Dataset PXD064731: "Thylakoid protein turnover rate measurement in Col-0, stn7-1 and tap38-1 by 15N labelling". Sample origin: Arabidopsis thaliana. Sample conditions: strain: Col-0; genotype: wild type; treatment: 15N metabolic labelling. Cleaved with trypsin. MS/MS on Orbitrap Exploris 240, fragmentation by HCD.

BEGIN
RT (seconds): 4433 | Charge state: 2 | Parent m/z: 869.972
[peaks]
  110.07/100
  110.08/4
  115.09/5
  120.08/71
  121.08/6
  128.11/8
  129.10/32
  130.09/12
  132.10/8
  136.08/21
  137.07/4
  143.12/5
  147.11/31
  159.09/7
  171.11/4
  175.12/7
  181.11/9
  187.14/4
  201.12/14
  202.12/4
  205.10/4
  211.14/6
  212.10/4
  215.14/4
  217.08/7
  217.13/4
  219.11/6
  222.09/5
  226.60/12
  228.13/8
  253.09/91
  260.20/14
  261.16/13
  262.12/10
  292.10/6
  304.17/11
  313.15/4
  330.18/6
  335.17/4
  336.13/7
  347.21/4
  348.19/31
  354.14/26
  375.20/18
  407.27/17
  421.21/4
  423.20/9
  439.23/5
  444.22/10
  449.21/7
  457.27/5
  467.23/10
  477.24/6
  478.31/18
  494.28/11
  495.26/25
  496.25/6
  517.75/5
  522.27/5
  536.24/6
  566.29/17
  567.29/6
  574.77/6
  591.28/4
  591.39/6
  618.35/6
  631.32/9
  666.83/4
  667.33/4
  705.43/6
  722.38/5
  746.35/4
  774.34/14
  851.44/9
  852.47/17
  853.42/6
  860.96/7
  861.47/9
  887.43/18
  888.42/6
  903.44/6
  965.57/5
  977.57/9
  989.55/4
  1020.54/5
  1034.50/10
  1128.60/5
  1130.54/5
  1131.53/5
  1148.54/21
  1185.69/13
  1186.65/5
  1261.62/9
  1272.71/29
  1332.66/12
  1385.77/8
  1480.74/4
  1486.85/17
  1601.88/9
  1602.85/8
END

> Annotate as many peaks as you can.
147.11 y1 | 260.20 y2 | 407.27 y3 | 478.31 y4 | 591.39 y5 | 705.43 y6 | 1185.69 y10 | 1272.71 y11 | 1385.77 y12 | 1486.85 y13 | 1601.88 y14 | 253.09 b2 | 354.14 b3 | 467.23 b4 | 774.34 b7 | 887.43 b8 | 444.22 b8++ | 1034.50 b9 | 517.75 b9++ | 1148.54 b10 | 574.77 b10++ | 1261.62 b11 | 631.32 b11++ | 1332.66 b12 | 666.83 b12++ | 129.10 y1-H2O | 130.09 y1-NH3 | 336.13 b3-H2O | 449.21 b4-H2O | 536.24 b5-H2O | 1130.54 b10-H2O | 1131.53 b10-NH3 | 439.23 a4 | 746.35 a7 | 860.96 precursor-H2O++ | 187.14 internal-TI-CO | 201.12 internal-IS | 215.14 internal-TI | 217.08 internal-DT | 219.11 internal-AF | 228.13 internal-NI | 262.12 internal-FN | 375.20 internal-LFN | 110.07 Imm-H | 120.08 Imm-F | 136.08 Imm-Y | 667.33 b12++ 13C

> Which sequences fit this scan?
HDTISGYLFNIAFLK (firm, 99%)

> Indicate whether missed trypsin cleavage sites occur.
No, none.